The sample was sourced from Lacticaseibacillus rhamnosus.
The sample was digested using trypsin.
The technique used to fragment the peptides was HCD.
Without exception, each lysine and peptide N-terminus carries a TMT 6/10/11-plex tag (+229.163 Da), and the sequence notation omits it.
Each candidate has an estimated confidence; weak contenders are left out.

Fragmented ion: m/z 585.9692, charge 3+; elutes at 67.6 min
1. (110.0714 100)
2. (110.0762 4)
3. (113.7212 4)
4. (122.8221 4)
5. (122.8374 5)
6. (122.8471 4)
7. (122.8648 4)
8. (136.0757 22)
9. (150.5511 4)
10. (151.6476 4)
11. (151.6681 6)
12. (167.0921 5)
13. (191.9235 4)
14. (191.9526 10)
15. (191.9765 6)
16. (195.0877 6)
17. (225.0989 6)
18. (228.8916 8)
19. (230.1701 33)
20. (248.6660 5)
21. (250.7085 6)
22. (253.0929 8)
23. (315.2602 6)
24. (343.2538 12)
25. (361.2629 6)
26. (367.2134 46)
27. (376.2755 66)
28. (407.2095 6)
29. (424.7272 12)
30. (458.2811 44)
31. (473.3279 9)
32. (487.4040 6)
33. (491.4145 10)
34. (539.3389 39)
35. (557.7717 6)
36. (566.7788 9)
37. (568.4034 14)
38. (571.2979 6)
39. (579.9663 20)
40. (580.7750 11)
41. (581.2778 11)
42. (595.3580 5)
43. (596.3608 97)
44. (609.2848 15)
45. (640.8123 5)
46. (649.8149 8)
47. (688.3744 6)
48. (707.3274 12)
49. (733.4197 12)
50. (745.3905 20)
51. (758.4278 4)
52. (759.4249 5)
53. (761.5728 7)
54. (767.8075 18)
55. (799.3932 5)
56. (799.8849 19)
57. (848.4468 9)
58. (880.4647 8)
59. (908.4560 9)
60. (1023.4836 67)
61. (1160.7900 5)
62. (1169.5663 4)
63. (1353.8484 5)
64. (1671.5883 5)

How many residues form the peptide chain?
Number of residues: 11.

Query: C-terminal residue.
Residue: lysine (K).

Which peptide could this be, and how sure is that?
LN(deam)ETGYDHGYK - 99%

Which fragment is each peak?
110.0714 -> immonium H, 596.3608 -> y_3, 1023.4836 -> b_7, 376.2755 -> y_1, 367.2134 -> y_4++, 458.2811 -> b_2, 539.3389 -> y_2, 230.1701 -> intact tag, 136.0757 -> immonium Y, 579.9663 -> p-H2O+++, 745.3905 -> b_5, 609.2848 -> b_9++, 733.4197 -> y_4, 707.3274 -> y_10++, 424.7272 -> y_5++, 343.2538 -> b_1, 581.2778 -> b_8++ M+1, 580.7750 -> b_8++, 908.4560 -> b_6, 848.4468 -> y_5, 253.0929 -> int DH, 880.4647 -> a_6, 649.8149 -> y_9++, 195.0877 -> int HG, 315.2602 -> a_1, 688.3744 -> b_4, 225.0989 -> int DH-CO, 640.8123 -> y_9-H2O++, 167.0921 -> int HG-CO

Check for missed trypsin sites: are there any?
It has none.

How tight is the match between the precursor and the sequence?
By calculation the m/z is 585.9700, which means an error of -1.3 ppm.

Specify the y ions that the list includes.
y1, y2, y3, y4, y5, y9 and y10.

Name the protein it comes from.
FMN-binding domain-containing protein (BWR10_11045, A0A0E3CLJ0), residues 64 to 74.